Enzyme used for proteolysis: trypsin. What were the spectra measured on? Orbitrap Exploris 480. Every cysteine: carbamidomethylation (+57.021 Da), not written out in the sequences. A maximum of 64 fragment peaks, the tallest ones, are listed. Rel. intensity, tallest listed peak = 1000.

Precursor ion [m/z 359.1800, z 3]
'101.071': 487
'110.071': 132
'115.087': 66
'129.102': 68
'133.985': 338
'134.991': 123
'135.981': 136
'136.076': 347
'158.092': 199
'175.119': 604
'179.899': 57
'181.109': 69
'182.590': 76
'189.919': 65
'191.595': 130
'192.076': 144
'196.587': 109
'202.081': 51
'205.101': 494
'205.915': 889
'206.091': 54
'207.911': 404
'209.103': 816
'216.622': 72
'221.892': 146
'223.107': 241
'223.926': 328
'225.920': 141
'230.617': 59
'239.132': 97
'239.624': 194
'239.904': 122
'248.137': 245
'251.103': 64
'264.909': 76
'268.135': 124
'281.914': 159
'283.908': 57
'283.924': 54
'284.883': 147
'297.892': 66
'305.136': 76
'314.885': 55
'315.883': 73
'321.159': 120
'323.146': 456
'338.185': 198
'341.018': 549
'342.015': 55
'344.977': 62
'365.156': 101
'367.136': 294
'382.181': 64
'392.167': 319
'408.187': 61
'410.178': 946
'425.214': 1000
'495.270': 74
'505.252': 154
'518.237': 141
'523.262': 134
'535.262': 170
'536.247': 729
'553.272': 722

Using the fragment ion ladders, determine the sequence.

The precursor at m/z 359.1800, charge 3+, has a neutral mass of 1074.518 Da.

Here is the y series, read from the C-terminus and starting from water plus a proton (19.018):
y1 175.119: +156.101 = R
y2 338.185: +163.066 = Y
y3 425.214: +87.029 = S
y4 553.272: +128.058 = Q
Whole peptide (MH+) minus the last y ion: 522.25 = a gap, left open

b ladder, read from the N-terminal end, beginning with a proton (1.007):
b2 209.103: +208.096 = a gap that could be A + H
b3 323.146: +114.043 = N
b4 410.178: +87.032 = S
b5 523.262: +113.084 = L/I

Result: [gap 208.096]NSLQSYR, incomplete where a mass is shown. L = Leu or Ile.

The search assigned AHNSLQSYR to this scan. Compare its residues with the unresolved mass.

The gap of 208.096 is AH, calculated 208.096.
The peptide's calculated mass is 1074.521 Da.

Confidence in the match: 99%
Peak annotations: [(175.119, "y1"), (338.185, "y2"), (425.214, "y3"), (553.272, "y4"), (209.103, "b2"), (323.146, "b3"), (410.178, "b4"), (523.262, "b5"), (158.092, "y1-17"), (321.159, "y2-17"), (408.187, "y3-17"), (535.262, "y4-18"), (536.247, "y4-17"), (268.135, "y4-18(2+)"), (305.136, "b3-18"), (392.167, "b4-18"), (196.587, "b4-18(2+)"), (505.252, "b5-18"), (181.109, "a2"), (382.181, "a4"), (495.270, "a5"), (202.081, "int(NS)"), (223.107, "int(SY-28)"), (251.103, "int(SY)"), (101.071, "imm. Q"), (110.071, "imm. H"), (136.076, "imm. Y")]